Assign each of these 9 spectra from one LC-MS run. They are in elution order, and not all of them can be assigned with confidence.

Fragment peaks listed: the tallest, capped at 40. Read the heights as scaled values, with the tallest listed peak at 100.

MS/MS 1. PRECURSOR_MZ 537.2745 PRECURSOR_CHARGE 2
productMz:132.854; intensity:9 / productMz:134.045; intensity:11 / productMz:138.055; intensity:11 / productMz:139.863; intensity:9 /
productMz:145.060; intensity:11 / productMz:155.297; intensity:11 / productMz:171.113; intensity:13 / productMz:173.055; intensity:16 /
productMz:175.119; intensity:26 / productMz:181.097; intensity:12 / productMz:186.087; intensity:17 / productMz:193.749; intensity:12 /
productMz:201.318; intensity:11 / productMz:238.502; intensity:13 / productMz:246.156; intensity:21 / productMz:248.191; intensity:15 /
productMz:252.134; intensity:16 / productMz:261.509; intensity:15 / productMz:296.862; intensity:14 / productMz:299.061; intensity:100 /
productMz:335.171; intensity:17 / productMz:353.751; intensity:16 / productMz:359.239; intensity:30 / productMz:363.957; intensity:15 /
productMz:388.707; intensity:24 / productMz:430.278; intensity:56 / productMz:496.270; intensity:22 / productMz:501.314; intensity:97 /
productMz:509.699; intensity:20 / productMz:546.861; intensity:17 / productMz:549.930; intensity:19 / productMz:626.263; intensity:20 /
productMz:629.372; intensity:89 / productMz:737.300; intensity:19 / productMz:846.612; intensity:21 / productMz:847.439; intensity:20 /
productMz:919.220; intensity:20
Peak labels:
175.119	y1 +R
246.156	y2 +A
359.239	y3 +L
430.278	y4 +A
501.314	y5 +A
629.372	y6 +Q
388.707	y7 2+ +M[+15.9949]
847.439	y8 +A
626.263	b6-H2O
Ranked matches:
1. EPAM[+15.9949]QAALAR [near certain]
Modifications: oxidation on M4; Explained intensity: 43%; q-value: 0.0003; Observed mass: 1072.534 Da; Order not fixed by the main ion series: E1-P2

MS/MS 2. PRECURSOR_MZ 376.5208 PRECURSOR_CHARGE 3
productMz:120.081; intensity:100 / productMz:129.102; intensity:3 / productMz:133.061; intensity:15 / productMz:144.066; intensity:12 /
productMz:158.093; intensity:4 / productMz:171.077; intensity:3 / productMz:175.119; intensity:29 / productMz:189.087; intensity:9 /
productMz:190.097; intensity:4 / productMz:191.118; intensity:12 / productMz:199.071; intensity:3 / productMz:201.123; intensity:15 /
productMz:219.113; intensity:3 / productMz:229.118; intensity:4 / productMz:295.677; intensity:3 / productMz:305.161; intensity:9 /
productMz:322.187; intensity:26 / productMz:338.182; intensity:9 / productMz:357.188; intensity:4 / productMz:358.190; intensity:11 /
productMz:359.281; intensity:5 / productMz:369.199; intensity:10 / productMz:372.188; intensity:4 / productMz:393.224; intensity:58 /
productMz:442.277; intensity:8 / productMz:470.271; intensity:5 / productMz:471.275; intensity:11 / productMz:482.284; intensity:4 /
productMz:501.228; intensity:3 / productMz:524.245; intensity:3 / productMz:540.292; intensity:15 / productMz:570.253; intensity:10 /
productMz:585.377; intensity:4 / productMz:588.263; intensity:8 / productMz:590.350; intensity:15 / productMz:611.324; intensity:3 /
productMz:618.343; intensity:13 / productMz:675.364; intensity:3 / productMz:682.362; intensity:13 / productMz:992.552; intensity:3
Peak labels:
175.119	y1 +R
322.187	y2 +F
393.224	y3 +A
540.292	y4 +F
372.188	b3 +KQD
501.228	b4 +E
588.263	b5 +S
158.093	y1-NH3
305.161	y2-NH3
120.081	b2-H2O 2+
570.253	b5-H2O
191.118	internal-FA-CO
219.113	internal-FA
Ranked matches:
1. KQDESFAFR [near certain]
Modifications: none; Explained intensity: 59%; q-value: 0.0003; Observed mass: 1126.541 Da; Order not fixed by the main ion series: K1-D3

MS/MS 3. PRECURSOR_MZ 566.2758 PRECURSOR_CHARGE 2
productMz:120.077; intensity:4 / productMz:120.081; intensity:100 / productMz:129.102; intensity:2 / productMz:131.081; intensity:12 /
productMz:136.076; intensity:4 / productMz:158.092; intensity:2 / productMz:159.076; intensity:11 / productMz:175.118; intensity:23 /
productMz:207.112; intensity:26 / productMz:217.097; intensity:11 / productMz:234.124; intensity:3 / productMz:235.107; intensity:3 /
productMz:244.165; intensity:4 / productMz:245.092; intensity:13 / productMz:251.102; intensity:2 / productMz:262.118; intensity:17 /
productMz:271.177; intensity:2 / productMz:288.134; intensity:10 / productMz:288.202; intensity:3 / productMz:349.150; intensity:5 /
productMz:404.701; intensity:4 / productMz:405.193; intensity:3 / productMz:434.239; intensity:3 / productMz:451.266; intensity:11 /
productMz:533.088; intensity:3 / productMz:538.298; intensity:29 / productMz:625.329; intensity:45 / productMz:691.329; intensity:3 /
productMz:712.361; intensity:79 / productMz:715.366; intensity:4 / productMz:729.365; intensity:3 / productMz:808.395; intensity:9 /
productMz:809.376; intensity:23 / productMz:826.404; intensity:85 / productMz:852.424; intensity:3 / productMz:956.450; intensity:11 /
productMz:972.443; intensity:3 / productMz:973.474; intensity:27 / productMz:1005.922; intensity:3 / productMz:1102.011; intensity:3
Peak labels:
175.118	y1 +R
288.202	y2 +I
451.266	y3 +Y
538.298	y4 +S
625.329	y5 +S
712.361	y6 +S
826.404	y7 +N
973.474	y8 +F
159.076	b2 +AS
158.092	y1-NH3
271.177	y2-NH3
434.239	y3-NH3
808.395	y7-H2O
809.376	y7-NH3
404.701	y7-H2O 2+
405.193	y7-NH3 2+
956.450	y8-NH3
288.134	b3-H2O
131.081	a2
207.112	internal-SF-CO
217.097	internal-SF-H2O
234.124	internal-FN-CO
235.107	internal-SF
251.102	internal-SY
262.118	internal-FN
349.150	internal-SFN
120.081	imm(F)
136.076	imm(Y)
Ranked matches:
1. ASFNSSSYIR [near certain]
Modifications: none; Explained intensity: 92%; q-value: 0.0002; Observed mass: 1130.537 Da; Order not fixed by the main ion series: A1-S2

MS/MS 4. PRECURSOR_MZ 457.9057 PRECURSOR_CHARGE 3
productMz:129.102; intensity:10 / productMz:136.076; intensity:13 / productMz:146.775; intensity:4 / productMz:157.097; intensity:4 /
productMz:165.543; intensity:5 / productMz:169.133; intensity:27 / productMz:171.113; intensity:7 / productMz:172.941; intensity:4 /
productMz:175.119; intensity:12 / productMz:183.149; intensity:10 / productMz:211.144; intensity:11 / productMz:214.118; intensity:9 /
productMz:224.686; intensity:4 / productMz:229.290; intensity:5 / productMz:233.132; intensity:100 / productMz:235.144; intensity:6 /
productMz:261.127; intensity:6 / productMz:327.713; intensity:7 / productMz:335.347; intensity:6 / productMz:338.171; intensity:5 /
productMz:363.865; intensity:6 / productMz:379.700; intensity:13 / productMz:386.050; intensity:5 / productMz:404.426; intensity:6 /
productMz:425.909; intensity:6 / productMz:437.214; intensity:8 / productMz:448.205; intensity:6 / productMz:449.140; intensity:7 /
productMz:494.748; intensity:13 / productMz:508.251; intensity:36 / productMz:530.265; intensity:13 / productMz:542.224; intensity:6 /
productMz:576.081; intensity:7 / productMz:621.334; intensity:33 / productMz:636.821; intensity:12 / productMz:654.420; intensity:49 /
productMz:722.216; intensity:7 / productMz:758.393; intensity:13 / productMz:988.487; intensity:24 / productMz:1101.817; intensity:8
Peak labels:
175.119	y1 +R
437.214	y3 +FD
508.251	y4 +A
621.334	y5 +L
758.393	y6 +H
379.700	y6 2+
988.487	y8 +TE
494.748	y8 2+
530.265	y9 2+ +A
636.821	y12 2+ +GGV
157.097	b2 +VG
214.118	b3 +G
129.102	a2
Ranked matches:
1. VGGVATEHLAFDR [near certain]
Modifications: none; Explained intensity: 38%; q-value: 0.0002; Observed mass: 1370.695 Da; Order not fixed by the main ion series: T6-E7, F11-D12

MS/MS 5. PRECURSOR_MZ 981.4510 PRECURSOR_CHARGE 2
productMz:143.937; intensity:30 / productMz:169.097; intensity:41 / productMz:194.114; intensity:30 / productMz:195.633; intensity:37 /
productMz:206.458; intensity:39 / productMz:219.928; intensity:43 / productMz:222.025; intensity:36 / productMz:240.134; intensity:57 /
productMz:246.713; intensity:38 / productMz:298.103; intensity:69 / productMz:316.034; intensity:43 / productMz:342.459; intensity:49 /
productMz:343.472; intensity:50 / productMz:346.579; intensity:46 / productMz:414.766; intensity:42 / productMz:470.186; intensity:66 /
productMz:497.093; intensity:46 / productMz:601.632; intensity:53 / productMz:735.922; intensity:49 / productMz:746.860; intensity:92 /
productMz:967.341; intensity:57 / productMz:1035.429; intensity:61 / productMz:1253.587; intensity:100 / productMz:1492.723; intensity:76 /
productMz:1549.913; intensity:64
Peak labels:
1253.587	y13
1492.723	y16 +PAA
746.860	y16 2+
298.103	b3 +[-17.0265]-QDA
470.186	b5 +AT
240.134	internal-PAA
Ranked matches:
1. [-17.0265]-QDAATPAAGTTSSGEVVDSSK [toss-up]
Observed mass: 1960.887 Da

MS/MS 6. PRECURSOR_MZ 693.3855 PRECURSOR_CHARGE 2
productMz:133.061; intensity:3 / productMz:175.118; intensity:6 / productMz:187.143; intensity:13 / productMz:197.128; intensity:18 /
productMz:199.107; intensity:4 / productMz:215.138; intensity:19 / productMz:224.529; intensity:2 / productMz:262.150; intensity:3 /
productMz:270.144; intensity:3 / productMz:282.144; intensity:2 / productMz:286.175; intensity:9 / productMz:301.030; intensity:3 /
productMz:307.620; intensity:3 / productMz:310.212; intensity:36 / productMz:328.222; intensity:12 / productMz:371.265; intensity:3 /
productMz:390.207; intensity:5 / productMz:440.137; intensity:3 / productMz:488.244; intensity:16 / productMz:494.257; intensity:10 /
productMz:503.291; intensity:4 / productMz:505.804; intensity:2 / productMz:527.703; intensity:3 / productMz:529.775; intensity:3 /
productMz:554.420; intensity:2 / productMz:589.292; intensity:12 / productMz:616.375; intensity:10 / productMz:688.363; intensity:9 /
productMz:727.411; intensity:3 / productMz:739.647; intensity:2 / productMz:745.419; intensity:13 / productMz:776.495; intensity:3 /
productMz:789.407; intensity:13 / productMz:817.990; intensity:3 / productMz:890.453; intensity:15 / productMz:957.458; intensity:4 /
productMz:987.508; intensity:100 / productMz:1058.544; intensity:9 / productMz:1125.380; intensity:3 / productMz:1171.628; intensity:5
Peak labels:
175.118	y1 +R
488.244	y4 +PSE
589.292	y5 +T
688.363	y6 +V
789.407	y7 +T
890.453	y8 +T
987.508	y9 +P
494.257	y9 2+
1058.544	y10 +A
529.775	y10 2+
1171.628	y11 +L
215.138	b2 +IT
328.222	b3 +L
197.128	b2-H2O
310.212	b3-H2O
187.143	a2
199.107	internal-PT
270.144	internal-APT
286.175	internal-TLA
Ranked matches:
1. ITLAPTTVTPSER [near certain]
Modifications: none; Explained intensity: 80%; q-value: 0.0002; Observed mass: 1384.756 Da; Order not fixed by the main ion series: I1-T2, P10-E12

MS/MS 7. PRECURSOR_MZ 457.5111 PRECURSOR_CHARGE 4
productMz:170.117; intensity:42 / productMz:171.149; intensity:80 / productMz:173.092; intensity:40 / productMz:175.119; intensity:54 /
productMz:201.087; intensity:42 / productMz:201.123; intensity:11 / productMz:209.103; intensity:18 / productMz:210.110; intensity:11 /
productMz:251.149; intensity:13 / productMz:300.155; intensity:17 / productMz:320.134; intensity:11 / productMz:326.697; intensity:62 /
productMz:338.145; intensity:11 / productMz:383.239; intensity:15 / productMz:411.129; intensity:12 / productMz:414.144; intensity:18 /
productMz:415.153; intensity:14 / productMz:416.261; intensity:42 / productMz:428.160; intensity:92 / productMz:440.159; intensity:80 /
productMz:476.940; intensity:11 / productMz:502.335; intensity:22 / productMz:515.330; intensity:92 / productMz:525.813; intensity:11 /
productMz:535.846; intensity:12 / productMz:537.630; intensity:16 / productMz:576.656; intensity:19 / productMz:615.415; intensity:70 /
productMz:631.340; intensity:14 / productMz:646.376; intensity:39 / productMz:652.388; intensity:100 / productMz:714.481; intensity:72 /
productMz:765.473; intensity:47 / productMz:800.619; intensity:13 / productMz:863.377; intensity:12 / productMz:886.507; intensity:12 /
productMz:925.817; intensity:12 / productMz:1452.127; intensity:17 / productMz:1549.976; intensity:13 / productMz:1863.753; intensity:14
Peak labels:
175.119	y1 +R
416.261	y3 +QL
515.330	y4 +V
652.388	y5 +H
326.697	y5 2+
765.473	y6 +L
383.239	y6 2+
646.376	y11 2+
476.940	y12 3+ +H
576.656	y15 3+ +VEA
171.149	a2
209.103	internal-AH
251.149	internal-HL
320.134	internal-EAH-H2O
338.145	internal-EAH
Ranked matches:
1. VVEAHLENGLLHVQLR [near certain]
Modifications: none; Explained intensity: 47%; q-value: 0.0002; Observed mass: 1826.015 Da; Order not fixed by the main ion series: V2-A4, L6-L10, Q14-L15
Likely co-fragmented peptide: AEVLTILR [z=2] - b2 201.087, b3 300.155, y4 502.335, y5 615.415, y6 714.481

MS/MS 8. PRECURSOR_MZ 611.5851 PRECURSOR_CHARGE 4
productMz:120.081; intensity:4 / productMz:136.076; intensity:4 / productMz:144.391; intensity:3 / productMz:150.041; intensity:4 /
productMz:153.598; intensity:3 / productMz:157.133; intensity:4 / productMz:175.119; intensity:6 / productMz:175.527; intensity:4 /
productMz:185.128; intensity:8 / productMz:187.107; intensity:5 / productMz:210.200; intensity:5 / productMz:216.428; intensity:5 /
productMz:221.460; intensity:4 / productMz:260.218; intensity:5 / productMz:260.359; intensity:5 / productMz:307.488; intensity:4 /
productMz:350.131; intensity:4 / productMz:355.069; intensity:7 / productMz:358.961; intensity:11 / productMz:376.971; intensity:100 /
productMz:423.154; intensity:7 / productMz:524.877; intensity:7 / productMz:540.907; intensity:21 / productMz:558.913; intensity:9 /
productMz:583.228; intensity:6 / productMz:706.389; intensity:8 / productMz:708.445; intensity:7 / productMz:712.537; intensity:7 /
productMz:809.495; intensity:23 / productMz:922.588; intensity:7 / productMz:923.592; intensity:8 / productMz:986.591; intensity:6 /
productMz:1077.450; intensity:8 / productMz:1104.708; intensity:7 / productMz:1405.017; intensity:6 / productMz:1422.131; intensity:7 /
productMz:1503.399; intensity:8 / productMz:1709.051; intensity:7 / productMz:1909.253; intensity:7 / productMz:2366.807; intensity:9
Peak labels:
175.119	y1 +R
708.445	y6
809.495	y7 +T
922.588	y8 +L
185.128	b2 +IA
706.389	b7
157.133	a2
923.592	y8 isotope
Ranked matches:
1. IAVGDHILLGGDNMDLTLAHLVR [very likely]
Modifications: none; Explained intensity: 19%; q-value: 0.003; Observed mass: 2442.311 Da; Order not fixed by the main ion series: I1-A2, V3-I7, L8-D15, L18-V22

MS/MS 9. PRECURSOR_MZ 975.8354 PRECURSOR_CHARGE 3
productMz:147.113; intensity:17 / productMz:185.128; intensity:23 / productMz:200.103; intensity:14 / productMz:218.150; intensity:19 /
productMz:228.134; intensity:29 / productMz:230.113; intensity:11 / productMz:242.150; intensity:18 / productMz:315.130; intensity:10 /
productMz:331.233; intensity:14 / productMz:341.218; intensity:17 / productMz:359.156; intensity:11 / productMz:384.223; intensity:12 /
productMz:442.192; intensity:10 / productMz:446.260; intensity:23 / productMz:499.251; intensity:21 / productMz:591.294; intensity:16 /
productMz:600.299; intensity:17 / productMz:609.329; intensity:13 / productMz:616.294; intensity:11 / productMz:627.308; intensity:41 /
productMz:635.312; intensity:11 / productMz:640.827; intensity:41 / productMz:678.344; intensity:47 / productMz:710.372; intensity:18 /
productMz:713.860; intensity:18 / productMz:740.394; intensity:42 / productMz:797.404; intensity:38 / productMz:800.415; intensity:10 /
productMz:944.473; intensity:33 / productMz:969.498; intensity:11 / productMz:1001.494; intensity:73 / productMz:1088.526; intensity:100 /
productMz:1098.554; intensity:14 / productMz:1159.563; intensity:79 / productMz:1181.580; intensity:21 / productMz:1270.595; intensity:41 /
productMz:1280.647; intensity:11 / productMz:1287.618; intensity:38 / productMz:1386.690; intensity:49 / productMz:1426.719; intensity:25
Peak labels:
147.113	y1 +K
218.150	y2 +A
331.233	y3 +L
446.260	y4 +D
609.329	y5 +Y
710.372	y6 +T
797.404	y7 +S
944.473	y8 +F
1001.494	y9 +G
1088.526	y10 +S
1159.563	y11 +A
1287.618	y12 +Q
1386.690	y13 +V
185.128	b2 +IA
384.223	b4 +AQ
499.251	b5 +D
627.308	b7 +GA
740.394	b8 +I
969.498	b10 +TQ
1426.719	b15
1270.595	y12-NH3
635.312	y12-H2O 2+
1181.580	b12-H2O
1280.647	b13-H2O
200.103	internal-AQ
228.134	internal-VQ
230.113	internal-TQ
242.150	internal-GAI
315.130	internal-AQD
341.218	internal-IVQ
359.156	internal-TQE
Ranked matches:
1. IAAQDGAITQETVGAIVQASGFSTYDLAK [near certain]
Modifications: none; Explained intensity: 83%; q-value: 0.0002; Observed mass: 2924.484 Da; Order not fixed by the main ion series: I1-A2, A3-Q4, G6-A7, T9-Q10, E11-A15

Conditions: Organism(s): Candidatus Thiodictyon syntrophicum str. Cad16. Cell pellets lysed in sodium deoxycholate, sonicated, digested with iST kit; nanoLC C18 column, Q Exactive DDA, label-free quantification with MaxQuant. Sample details: strain: Cad16T; genome: GCA_002813775.1; material: cells from in situ dialysis bag culture; medium: autotrophic Pfennig's medium II; setting: Lake Cadagno chemocline, in situ. The protease here was trypsin. Instrument and fragmentation method: Q Exactive, HCD.